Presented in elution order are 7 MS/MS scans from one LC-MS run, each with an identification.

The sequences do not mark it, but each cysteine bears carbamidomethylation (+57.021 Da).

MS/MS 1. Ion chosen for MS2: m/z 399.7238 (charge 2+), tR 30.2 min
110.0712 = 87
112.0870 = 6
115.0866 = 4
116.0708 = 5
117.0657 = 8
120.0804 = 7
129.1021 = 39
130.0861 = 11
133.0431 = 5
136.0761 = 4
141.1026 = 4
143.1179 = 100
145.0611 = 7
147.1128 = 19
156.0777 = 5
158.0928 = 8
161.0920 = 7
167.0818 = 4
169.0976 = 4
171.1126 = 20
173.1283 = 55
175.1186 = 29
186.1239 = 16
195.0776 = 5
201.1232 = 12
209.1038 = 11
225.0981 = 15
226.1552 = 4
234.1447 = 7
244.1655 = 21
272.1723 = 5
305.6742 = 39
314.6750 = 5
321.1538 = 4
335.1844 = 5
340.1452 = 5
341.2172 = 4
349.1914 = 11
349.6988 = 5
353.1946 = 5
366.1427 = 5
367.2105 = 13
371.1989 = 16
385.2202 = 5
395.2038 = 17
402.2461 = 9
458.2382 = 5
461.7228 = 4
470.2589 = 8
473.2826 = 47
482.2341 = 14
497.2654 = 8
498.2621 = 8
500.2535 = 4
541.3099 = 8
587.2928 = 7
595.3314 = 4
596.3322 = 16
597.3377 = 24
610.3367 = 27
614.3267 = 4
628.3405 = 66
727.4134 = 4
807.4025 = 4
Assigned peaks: {"y1 +K": 147.1128, "y2 +S": 234.1447, "y5 +GLH": 541.3099, "y6 +S": 628.3405, "y6 2+": 314.6750, "y7 +V": 727.4134, "b2 +AV": 171.1126, "y1-H2O": 129.1021, "y1-NH3": 130.0861, "y3-H2O": 353.1946, "y6-H2O": 610.3367, "a2": 143.1179, "internal SG-CO": 117.0657, "internal SG": 145.0611, "internal HS": 225.0981, "internal SGLH": 395.2038, "immonium H": 110.0712}
Peptide call: AVSGLHSK (0.90)
Chemical formula: C34H59N11O11
Mass error: -8.1 ppm
Share of listed intensity explained: 47%
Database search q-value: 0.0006
Order taken from the database: G4-H6

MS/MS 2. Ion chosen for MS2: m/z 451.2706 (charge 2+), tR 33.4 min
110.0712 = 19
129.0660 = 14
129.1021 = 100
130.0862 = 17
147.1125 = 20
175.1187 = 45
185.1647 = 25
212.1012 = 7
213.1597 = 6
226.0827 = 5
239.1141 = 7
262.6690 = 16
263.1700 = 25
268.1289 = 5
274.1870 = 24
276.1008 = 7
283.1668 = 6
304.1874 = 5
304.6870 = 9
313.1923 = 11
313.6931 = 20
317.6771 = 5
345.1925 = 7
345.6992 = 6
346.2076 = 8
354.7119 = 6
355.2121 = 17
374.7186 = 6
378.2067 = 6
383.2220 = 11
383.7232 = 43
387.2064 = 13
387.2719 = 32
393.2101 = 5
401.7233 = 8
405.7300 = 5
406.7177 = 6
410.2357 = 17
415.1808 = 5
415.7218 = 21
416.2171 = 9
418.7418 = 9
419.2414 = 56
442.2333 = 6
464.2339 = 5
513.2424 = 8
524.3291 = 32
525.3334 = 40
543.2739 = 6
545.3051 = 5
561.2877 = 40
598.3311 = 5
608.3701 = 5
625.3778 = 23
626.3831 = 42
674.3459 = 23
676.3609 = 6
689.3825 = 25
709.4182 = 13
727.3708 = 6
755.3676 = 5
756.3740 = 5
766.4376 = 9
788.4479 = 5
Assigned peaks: {"y1 +K": 147.1125, "y4 +STE": 464.2339, "y5 +P": 561.2877, "y6 +K": 689.3825, "y6 2+": 345.1925, "y7 +V": 788.4479, "b2 +LV": 213.1597, "b5 +KPS": 525.3334, "b5 2+": 263.1700, "b6 +T": 626.3831, "b6 2+": 313.6931, "y1-H2O": 129.1021, "y1-NH3": 130.0862, "y5-H2O": 543.2739, "b6-H2O": 608.3701, "b6-H2O 2+": 304.6870, "a2": 185.1647, "internal PSTE": 415.1808}
Peptide call: LVKPSTEK (0.99)
Chemical formula: C40H72N10O13
Mass error: -1.5 ppm
Share of listed intensity explained: 40%
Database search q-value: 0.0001
Protein: Ubiquitin-like modifier-activating enzyme 6 (Uba6, Q8C7R4)
Order taken from the database: none
Probable second peptide in the scan: AGM(ox)THIVR (2+, m/z 450.74): b2 129.0660, y1 175.1187, y2 274.1870, b3 276.1008, y3 387.2719, y4 524.3291, y5 625.3778

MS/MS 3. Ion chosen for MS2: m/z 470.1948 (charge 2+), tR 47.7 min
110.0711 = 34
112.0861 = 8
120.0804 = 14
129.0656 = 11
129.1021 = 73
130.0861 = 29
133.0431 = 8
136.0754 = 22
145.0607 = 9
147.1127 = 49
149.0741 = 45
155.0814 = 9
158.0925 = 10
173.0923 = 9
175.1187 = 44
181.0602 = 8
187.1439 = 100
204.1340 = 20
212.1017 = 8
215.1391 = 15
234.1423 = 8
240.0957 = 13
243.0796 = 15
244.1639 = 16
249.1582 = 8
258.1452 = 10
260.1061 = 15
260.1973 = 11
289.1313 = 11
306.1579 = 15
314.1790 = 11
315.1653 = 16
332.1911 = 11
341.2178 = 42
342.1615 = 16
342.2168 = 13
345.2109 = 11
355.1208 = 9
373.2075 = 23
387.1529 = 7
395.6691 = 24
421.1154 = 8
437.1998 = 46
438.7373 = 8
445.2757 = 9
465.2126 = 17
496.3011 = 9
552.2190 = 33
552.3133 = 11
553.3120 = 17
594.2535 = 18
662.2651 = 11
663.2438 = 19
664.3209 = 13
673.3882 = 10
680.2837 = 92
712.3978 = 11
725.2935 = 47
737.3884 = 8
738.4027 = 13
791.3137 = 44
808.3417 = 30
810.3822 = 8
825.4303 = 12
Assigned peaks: {"y1 +R": 175.1187, "y2 +M": 306.1579, "y3 +M": 437.1998, "y4 +D": 552.2190, "y5 +Q": 680.2837, "y6 +Q": 808.3417, "b2 +MQ": 260.1061, "y1-NH3": 158.0925, "y2-NH3": 289.1313, "y5-H2O": 662.2651, "y6-NH3": 791.3137, "y6-H2O 2+": 395.6691, "b2-NH3": 243.0796, "immonium R-NH3": 112.0861}
Peptide call: MQQDMMR (0.99)
Chemical formula: C35H62N12O12S3
Mass error: -2.3 ppm
Share of listed intensity explained: 30%
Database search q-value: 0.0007
Protein: Collectin-12 (Colec12, Q8K4Q8)
Order taken from the database: none

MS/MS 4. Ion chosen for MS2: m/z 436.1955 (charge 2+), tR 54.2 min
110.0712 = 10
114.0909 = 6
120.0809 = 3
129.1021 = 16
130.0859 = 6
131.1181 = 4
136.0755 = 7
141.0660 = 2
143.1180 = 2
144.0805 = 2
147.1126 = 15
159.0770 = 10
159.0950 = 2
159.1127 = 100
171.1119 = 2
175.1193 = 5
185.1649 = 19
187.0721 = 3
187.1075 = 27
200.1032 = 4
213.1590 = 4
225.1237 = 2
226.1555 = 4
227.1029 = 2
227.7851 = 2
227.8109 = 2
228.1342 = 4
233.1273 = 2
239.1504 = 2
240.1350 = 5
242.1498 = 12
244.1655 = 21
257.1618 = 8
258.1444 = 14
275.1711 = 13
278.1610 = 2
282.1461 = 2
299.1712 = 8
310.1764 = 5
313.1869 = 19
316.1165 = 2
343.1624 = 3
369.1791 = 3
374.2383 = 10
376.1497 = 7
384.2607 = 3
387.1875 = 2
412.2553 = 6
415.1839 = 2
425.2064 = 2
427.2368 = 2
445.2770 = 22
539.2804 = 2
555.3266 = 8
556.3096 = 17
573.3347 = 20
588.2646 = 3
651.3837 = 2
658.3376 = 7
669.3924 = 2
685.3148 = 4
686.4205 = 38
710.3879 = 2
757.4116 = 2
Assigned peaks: {"y1 +K": 147.1126, "y2 +Y": 310.1764, "y3 +D": 425.2064, "y4 +Y": 588.2646, "y5 +P": 685.3148, "y5 2+": 343.1624, "b2 +DA": 187.0721, "y1-H2O": 129.1021, "y1-NH3": 130.0859, "a2": 159.0770, "immonium Y": 136.0755}
Peptide call: DAPYDYK (0.90)
Chemical formula: C40H54N8O14
Mass error: +0.6 ppm
Share of listed intensity explained: 14%
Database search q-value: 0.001
Protein: Serine/threonine-protein kinase 10 (Stk10, O55098)
Order taken from the database: D1-A2

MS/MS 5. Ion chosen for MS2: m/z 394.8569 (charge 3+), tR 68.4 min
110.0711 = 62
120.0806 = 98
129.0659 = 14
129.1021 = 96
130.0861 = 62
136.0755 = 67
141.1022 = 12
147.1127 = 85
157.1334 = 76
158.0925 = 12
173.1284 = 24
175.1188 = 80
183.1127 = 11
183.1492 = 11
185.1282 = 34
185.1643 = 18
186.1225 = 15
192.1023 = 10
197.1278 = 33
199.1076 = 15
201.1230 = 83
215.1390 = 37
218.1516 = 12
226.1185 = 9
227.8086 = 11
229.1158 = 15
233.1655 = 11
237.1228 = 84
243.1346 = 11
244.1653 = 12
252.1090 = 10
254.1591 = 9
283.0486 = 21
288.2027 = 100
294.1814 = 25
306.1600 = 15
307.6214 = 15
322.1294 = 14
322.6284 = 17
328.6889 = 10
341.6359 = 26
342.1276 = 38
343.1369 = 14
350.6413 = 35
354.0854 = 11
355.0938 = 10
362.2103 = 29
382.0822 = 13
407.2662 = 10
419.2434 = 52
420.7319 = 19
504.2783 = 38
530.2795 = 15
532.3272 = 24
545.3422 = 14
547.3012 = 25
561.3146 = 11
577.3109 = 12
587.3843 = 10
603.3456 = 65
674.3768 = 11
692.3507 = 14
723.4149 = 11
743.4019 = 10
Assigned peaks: {"y1 +K": 147.1127, "y2 +F": 294.1814, "y5 +HNF": 692.3507, "y1-H2O": 129.1021, "y1-NH3": 130.0861, "a2": 237.1228, "immonium H": 110.0711, "immonium F": 120.0806, "immonium Y": 136.0755}
Peptide call: TYPEHNFFK (0.90)
Chemical formula: C57H75N13O15
Mass error: -1.4 ppm
Share of listed intensity explained: 32%
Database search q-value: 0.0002
Protein: Ecotropic viral integration site 5 protein (Evi5, P97366)
Order taken from the database: T1-E4, H5-F7

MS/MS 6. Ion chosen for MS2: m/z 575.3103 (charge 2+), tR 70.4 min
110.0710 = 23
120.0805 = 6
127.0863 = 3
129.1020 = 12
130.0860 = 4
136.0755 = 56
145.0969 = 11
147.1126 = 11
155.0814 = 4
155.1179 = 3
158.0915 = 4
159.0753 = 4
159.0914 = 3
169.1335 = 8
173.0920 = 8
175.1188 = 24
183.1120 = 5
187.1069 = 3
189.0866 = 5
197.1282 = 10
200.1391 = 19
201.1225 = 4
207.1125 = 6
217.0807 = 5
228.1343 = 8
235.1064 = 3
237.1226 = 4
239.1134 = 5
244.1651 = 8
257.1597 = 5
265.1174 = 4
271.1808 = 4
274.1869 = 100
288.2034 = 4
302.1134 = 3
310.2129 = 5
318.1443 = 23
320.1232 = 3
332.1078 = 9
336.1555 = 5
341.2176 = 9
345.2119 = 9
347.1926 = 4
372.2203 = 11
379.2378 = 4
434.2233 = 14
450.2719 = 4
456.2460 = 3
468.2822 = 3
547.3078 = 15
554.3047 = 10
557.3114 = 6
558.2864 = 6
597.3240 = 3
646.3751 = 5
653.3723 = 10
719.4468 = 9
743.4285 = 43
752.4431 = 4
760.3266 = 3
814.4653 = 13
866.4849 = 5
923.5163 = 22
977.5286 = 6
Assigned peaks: {"y1 +K": 147.1126, "y2 +P": 244.1651, "y3 +P": 341.2176, "y7": 719.4468, "b2 +SE": 217.0807, "b3 +D": 332.1078, "y1-H2O": 129.1020, "y1-NH3": 130.0860, "a2": 189.0866}
Peptide call: SEDVPPALPPK (0.90)
Chemical formula: C52H84N12O17
Mass error: -1.5 ppm
Share of listed intensity explained: 11%
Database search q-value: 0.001
Protein: Epidermal growth factor receptor substrate 15 (Eps15, P42567)
Order taken from the database: S1-E2, P5-L8

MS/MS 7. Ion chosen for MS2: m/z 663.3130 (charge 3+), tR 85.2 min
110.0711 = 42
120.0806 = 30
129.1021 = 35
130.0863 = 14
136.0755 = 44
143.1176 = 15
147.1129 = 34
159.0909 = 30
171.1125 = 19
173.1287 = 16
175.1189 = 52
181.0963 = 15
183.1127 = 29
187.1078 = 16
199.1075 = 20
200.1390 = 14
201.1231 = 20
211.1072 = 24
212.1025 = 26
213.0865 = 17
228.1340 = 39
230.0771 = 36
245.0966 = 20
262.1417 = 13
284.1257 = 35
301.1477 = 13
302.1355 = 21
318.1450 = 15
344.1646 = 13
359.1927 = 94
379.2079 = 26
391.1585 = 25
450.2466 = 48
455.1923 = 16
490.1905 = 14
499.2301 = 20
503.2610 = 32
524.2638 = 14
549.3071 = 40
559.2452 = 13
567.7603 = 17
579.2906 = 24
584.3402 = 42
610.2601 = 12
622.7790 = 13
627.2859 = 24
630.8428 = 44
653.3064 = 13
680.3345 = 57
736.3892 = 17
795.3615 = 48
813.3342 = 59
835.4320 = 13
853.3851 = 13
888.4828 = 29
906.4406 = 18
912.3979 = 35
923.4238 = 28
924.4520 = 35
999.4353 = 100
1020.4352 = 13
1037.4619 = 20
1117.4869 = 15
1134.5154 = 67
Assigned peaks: {"y1 +R": 175.1189, "y3 +GF": 379.2079, "y4 +A": 450.2466, "y5 +E": 579.2906, "y6 +T": 680.3345, "y7 +D": 795.3615, "y8 +Q": 923.4238, "y9 +N": 1037.4619, "y10 +P": 1134.5154, "y10 2+": 567.7603, "b2 +LN": 228.1340, "y9-NH3": 1020.4352, "y10-NH3": 1117.4869, "y10-NH3 2+": 559.2452, "y11-H2O 2+": 622.7790, "b2-NH3": 211.1072, "a2": 200.1390, "internal TEA-H2O": 284.1257, "internal TEA": 302.1355, "internal NPTW": 499.2301, "internal PTWNQ": 627.2859, "immonium F": 120.0806, "immonium W": 159.0909}
Peptide call: LNPTWNQPNQDTEAGFR (0.99)
Chemical formula: C86H126N26O29
Mass error: -0.6 ppm
Share of listed intensity explained: 37%
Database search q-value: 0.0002
Protein: MYG1 exonuclease (Myg1, Q9JK81)
Order taken from the database: L1-N2, P3-Q7, G15-F16
Probable second peptide in the scan: GGDVSVCEWYR (2+, m/z 664.29): b3 230.0771, y3 524.2638, y4 653.3064, y5 813.3342, y6 912.3979, y7 999.4353

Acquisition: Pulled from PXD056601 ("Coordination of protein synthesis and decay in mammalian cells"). This one is from Mus musculus. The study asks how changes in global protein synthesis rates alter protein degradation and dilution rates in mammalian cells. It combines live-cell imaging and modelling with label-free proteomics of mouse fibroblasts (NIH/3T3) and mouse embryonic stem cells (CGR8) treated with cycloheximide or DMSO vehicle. Peptides were generated by digestion with trypsin. The measurements used Orbitrap Exploris 480 as the mass spectrometer and HCD for fragmentation.